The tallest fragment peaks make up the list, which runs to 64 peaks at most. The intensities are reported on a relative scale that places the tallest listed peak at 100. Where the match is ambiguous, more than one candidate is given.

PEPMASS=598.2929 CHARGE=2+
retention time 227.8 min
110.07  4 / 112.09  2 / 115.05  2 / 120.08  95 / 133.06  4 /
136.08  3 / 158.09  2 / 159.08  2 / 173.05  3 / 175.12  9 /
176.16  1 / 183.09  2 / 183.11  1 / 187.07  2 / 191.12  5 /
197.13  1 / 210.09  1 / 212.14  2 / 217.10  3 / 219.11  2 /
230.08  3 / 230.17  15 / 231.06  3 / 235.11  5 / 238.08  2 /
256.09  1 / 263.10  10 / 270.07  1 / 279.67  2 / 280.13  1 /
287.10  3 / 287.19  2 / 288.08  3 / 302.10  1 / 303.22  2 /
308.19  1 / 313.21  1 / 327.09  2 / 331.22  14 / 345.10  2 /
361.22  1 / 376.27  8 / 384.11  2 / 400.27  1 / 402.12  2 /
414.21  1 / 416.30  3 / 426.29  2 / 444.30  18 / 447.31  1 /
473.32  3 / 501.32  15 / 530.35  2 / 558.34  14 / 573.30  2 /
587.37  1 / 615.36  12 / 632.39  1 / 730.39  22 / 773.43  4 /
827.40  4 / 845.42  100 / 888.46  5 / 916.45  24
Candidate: (+229.16)-TIGGGDDAFN (99%)
Mods: a TMT 6/10/11-plex tag on the N-terminus | Chemical formula: C48[13C]4H79N12[15N]O19 | Monoisotopic mass: 1194.5720 Da | Share of listed intensity explained: 84% | Bonds covered: 9 of 9 | Peptide ends: one end was not made by the enzyme | Residues whose order the peaks leave open: none
Interpreted peaks: 133.06 = y1 +N, 280.13 = y2 +F, 331.22 = b1 +(+229.16)-T, 444.30 = b2 +I, 501.32 = b3 +G, 558.34 = b4 +G, 615.36 = b5 +G, 730.39 = b6 +D, 845.42 = b7 +D, 916.45 = b8 +A, 115.05 = y1-18, 263.10 = y2-17, 426.29 = b2-18, 827.40 = b7-18, 303.22 = a1, 416.30 = a2, 473.32 = a3, 530.35 = a4, 587.37 = a5, 888.46 = a8, 159.08 = DA-28 internal, 173.05 = GD internal, 187.07 = DA internal, 191.12 = AF-28 internal, 219.11 = AF internal, 230.08 = GGD internal, 231.06 = DD internal, 287.10 = GGGD internal, 288.08 = GDD internal, 302.10 = DDA internal, 345.10 = GGDD internal, 120.08 = F immonium, 230.17 = tag ion

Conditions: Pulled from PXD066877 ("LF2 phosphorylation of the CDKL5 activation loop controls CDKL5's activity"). The sample analysed here came from Chlamydomonas reinhardtii. The protein sample was treated with trypsin for digestion. Dissociation method: HCD.